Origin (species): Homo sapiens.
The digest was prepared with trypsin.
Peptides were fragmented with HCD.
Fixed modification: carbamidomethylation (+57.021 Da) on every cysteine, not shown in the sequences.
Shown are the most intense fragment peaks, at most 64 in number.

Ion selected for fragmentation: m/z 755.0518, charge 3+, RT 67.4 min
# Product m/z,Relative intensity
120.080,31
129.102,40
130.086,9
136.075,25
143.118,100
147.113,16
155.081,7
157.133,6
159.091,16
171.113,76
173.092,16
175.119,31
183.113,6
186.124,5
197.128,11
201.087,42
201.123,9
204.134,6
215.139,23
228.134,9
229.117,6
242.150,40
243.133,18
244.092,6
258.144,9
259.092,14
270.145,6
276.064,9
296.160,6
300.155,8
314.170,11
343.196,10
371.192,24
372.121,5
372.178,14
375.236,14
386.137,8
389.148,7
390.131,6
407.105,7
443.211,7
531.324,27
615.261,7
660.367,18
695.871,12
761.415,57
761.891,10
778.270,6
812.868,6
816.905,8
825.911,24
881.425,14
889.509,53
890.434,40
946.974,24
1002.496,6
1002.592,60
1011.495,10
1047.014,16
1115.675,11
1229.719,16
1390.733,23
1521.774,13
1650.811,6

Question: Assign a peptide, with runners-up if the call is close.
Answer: AVAEIEEMCN(deam)ILKTEGVTVR - 0.99

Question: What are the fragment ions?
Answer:
- a2, 143.118
- b2, 171.113
- y9, 1002.592
- y7, 761.415
- y8, 889.509
- internal AE, 201.087
- b3, 242.150
- y15(2+), 890.434
- y1, 175.119
- y5, 531.324
- y14(2+), 825.911
- y16(2+), 946.974
- b4, 371.192
- y12, 1390.733
- internal EI-28, 215.139
- y6, 660.367
- internal EI, 243.133
- internal AE-28, 173.092
- y18(2+), 1047.014
- internal EE, 259.092
- y15-18(2+), 881.425
- internal EIE, 372.178
- y3, 375.236
- y13, 1521.774
- y12(2+), 695.871
- y10, 1115.675
- internal AEI, 314.170
- y17(2+), 1011.495
- a4, 343.196
- internal VT, 201.123
- internal CN(deam), 276.064
- internal GVT, 258.144
- internal VAE, 300.155
- y14-18(2+), 816.905
- internal MCN(deam), 407.105
- internal CN(deam)I, 389.148
- internal AEIE, 443.211
- y17-18(2+), 1002.496
- internal N(deam)I, 229.117
- internal EEM, 390.131
- internal VT-18, 183.113
- y14, 1650.811
- internal AEI-18, 296.160
- internal EEM-18, 372.121

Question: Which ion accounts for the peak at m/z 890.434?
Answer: Ion: y15(2+). m/z: 890.434. Corresponds to the last 15 residues (EEMCNILKTEGVTVR), charge 2+.

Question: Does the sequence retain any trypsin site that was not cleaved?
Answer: Yes: after K13 (1 in all).

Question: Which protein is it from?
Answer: Glycine amidinotransferase, mitochondrial (GATM, P50440), residues 123 to 142.

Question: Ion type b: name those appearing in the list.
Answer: b2, b3 and b4.